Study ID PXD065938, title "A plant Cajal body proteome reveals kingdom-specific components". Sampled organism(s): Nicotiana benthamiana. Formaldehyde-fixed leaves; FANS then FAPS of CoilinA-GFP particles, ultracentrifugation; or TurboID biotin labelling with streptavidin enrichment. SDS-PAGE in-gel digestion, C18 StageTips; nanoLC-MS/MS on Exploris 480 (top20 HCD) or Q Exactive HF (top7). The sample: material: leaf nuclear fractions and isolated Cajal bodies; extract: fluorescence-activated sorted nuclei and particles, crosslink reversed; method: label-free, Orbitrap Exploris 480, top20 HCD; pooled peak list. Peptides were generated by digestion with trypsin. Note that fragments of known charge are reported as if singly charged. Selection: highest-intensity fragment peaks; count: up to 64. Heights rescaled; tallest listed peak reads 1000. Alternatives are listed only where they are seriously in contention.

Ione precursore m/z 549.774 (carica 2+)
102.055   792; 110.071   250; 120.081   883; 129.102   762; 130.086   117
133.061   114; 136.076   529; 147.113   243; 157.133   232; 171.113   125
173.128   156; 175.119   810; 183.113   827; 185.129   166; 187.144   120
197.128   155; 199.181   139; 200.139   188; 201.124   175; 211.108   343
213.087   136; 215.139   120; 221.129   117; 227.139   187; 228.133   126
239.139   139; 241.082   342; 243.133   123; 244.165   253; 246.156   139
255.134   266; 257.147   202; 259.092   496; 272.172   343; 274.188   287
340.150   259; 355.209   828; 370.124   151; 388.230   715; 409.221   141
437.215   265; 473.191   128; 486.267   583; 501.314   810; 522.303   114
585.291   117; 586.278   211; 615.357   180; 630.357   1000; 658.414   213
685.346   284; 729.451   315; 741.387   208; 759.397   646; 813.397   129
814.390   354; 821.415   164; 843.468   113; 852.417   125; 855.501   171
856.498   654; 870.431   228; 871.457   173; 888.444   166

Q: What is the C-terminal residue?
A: R = arginine.

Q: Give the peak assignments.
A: 175.119 is y1 +R | 274.188 is y2 +V | 388.230 is y3 +N | 501.314 is y4 +L | 630.357 is y5 +E | 759.397 is y6 +E | 888.444 is y7 +E | 211.108 is b2 +(pyro)-QV | 340.150 is b3 +E | 741.387 is y6-H2O | 870.431 is y7-H2O | 183.113 is a2 | 102.055 is immonium E

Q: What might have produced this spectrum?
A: (pyro)-QVEEELNVR, 99%

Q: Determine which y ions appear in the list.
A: y1, y2, y3, y4, y5, y6 and y7.

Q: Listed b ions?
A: b2 and b3.